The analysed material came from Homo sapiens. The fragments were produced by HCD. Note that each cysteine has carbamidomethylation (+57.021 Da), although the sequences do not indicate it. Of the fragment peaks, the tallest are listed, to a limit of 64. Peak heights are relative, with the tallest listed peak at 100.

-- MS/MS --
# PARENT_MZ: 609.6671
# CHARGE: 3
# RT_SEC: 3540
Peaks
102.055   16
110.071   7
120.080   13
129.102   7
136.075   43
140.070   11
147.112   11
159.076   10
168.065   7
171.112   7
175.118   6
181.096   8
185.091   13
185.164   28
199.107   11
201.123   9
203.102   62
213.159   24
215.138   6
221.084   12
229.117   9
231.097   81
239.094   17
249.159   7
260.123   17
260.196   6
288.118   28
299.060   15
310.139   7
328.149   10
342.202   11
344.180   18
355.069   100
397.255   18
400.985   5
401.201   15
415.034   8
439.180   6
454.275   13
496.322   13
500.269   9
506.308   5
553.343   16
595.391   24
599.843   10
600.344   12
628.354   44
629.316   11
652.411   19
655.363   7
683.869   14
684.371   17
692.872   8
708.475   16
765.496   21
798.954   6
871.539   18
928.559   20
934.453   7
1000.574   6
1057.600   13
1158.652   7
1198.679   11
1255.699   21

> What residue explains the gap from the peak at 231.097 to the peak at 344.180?
The observed gap, 113.083, agrees with the residue mass of leucine or isoleucine (L/I), 113.084.

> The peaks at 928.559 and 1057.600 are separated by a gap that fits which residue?
That is a gap of 129.041, so it matches glutamate (E) (residue mass 129.043).

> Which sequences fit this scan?
TELVEPTEYLVVHLKG
Match probability: 0.99
Next best: none

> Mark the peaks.
ion	m/z
immonium E	102.055
immonium H	110.071
immonium Y	136.075
internal-PT-CO	171.112
internal-PT-H2O	181.096
internal-LV-CO	185.164
internal-PT	199.107
internal-VE-CO	201.123
a2	203.102
internal-LV	213.159
internal-VE	229.117
b2	231.097
internal-EPT-H2O	310.139
internal-EPT	328.149
internal-ELV	342.202
b3	344.180
y4	454.275
y5	553.343
y11^2	628.354
y6	652.411
y12-H2O^2	683.869
y12-H2O^2+i	684.371
y12^2	692.872
y7	765.496
y14^2	798.954
y8	928.559
y9	1057.600
y10	1158.652
y11	1255.699